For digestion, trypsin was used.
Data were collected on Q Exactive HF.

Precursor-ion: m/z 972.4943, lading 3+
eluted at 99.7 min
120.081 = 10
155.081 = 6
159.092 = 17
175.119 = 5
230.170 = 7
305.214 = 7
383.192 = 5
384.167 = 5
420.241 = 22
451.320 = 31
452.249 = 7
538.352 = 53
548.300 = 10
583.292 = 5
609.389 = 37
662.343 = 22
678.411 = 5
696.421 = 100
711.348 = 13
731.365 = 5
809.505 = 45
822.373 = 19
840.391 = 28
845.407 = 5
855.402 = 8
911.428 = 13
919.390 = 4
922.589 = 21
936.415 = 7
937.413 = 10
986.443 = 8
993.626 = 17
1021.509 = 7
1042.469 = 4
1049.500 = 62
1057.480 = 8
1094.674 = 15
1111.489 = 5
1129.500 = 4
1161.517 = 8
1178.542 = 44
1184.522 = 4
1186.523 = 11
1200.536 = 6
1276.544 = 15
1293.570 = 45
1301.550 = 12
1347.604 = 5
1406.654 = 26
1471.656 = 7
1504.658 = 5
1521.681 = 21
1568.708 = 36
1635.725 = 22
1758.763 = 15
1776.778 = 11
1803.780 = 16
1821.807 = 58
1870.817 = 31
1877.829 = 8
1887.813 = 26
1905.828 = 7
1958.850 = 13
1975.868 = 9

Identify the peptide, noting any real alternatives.
[+304.2071]-N[+0.9840]GANC[+57.0215]NLEDLDNWTALISASK[+304.2071]
How sure: confident

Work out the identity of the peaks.
y4 (696.421); b7 (1049.500); b13 (1821.807); y2 (538.352); b9 (1293.570); y5 (809.505); b8 (1178.542); y3 (609.389); y1 (451.320); b10 (1406.654); b12 (1635.725); b1 (420.241); b4 (662.343); b11 (1521.681); y6 (922.589); b5 (822.373); imm. W (159.092); y7 (993.626); b13-H2O (1803.780); b9-NH3 (1276.544); y8 (1094.674); b3 (548.300); b15-H2O (1975.868); b8-NH3 (1161.517); b14-NH3 (1905.828); cleaved tag (305.214); b6 (936.415); a7 (1021.509); y4-H2O (678.411); b11-NH3 (1504.658); b6-NH3 (919.390)

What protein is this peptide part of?
Kinase D-interacting substrate of 220 kDa (Kidins220, Q9EQG6), residues 60 to 80.

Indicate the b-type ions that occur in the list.
b1, b3, b4, b5, b6, b7, b8, b9, b10, b11, b12 and b13.